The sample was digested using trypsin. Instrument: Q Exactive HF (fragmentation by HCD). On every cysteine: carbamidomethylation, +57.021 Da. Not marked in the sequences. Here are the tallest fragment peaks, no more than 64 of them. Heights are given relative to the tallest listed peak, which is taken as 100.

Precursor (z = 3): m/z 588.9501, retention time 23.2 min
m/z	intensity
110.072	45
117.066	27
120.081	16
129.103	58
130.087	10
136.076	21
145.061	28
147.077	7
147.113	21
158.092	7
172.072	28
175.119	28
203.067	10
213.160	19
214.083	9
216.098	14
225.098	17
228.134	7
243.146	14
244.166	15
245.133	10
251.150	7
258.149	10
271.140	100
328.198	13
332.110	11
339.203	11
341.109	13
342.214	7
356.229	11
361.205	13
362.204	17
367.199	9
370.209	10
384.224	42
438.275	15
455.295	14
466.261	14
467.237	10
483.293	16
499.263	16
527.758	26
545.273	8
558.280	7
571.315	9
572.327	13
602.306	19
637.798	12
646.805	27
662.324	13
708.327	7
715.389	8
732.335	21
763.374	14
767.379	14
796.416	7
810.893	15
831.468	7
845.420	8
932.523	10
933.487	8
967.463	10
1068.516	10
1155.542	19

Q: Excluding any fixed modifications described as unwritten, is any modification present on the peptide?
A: Negative.

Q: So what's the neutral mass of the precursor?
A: Mass (neutral) 1763.828 Da, computed as (m/z − 1.00728) × 3.

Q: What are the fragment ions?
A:
110.072,H immonium
117.066,a2+
120.081,F immonium
129.103,y1-H2O+
130.087,y1-NH3+
136.076,Y immonium
145.061,b2+
147.113,y1+
214.083,b3-H2O+
216.098,internal SGA
362.204,y3+
499.263,y4+
637.798,y11-H2O++
646.805,y11++
662.324,y5+
763.374,y6+
767.379,y14++
810.893,y15++
967.463,y8+
1068.516,y9+
1155.542,y10+

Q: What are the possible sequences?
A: GSSGAIHSTGFTYHSQK
Posterior probability: 0.99

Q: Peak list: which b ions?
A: b2.

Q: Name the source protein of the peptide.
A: Fibroin heavy chain-like (GEV33_004726, A0A8J6LG41), residues 1199 to 1215.